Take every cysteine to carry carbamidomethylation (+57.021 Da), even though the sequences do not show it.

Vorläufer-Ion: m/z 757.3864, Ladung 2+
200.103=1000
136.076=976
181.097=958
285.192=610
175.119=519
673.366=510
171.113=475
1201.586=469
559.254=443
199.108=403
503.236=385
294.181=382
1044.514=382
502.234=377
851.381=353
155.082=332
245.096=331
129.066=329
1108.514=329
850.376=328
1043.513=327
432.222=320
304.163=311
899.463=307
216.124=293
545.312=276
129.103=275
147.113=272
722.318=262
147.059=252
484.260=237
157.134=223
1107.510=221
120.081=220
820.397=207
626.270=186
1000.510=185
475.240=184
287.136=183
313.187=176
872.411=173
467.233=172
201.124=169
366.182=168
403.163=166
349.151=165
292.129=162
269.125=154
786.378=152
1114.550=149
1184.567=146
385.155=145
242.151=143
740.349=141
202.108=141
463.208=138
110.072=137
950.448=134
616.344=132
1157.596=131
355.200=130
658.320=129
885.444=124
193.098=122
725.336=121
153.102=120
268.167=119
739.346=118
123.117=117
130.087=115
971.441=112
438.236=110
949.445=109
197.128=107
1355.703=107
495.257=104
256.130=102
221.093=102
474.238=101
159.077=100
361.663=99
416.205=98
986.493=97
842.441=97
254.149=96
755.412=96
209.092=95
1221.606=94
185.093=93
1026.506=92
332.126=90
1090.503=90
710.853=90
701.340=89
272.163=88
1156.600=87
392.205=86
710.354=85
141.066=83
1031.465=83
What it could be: {"AGAISNTGSGTIW[Trp->Kynurenin]FK": "fairly confident"}
Theoretical neutral mass: 1512.7573 Da
Precursor error: +0.7 ppm
Matched intensity: 24%
Cleavages seen: 11 of 14
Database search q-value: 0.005
Protein match: Asn/thr-rich large protein family protein (Esi_0024_0055, D8LJ44)
Protein positions: 187-201
Protein's organism: Ectocarpus siliculosus
Peak assignments: 120.081 imm. F | 129.066 b2 | 129.103 y1-H2O | 130.087 y1-NH3 | 147.113 y1 | 200.103 b3 | 285.192 a4 | 294.181 y2 | 313.187 b4 | 467.233 y3-NH3 | 484.260 y3 | 755.412 y6 | 842.441 y7 | 899.463 y8 | 1000.510 y9 | 1114.550 y10 | 1184.567 y11-NH3 | 1201.586 y11

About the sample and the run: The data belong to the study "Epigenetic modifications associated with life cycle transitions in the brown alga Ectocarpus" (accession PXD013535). The material is from Ectocarpus siliculosus. Sample details: strain: Ec32; material: histones from isolated nuclei; extract: acid-extracted histones, SDS-PAGE gel band, protease digest. Proteolysis: trypsin. Tandem mass spectra were obtained on Q Exactive HF-X by means of HCD fragmentation.